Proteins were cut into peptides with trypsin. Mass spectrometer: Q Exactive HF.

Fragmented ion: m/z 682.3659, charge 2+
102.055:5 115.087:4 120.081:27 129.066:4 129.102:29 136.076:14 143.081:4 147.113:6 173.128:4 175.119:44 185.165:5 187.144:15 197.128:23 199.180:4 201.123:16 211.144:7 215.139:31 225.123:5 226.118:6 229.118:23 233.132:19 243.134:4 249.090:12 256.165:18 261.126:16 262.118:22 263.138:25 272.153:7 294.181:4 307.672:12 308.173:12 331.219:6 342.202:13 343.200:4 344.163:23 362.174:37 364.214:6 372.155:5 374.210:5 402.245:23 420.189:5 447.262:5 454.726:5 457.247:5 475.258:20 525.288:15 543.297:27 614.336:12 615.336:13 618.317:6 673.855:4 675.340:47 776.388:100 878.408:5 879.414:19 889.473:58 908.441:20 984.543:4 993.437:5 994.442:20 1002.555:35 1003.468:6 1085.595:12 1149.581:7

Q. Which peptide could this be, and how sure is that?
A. LTM(ox)LLTGTDNIR
How sure: 99%
Not ruled out: none

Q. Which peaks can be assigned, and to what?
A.
y1	175.119
a2	187.144
b2-H2O	197.128
b2	215.139
int(M(ox)L-CO)	233.132
int(TM(ox))	249.090
int(M(ox)L)	261.126
b3-H2O	344.163
b3	362.174
int(M(ox)LL)	374.210
y3	402.245
a4	447.262
b4-H2O	457.247
b4	475.258
y5	618.317
precursor-NH3^2	673.855
y6	675.340
y7	776.388
y8	889.473
y9-H2O	984.543
y9	1002.555
y10-CH4SO	1085.595
y10	1149.581

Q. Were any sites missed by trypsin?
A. Missed sites: 0.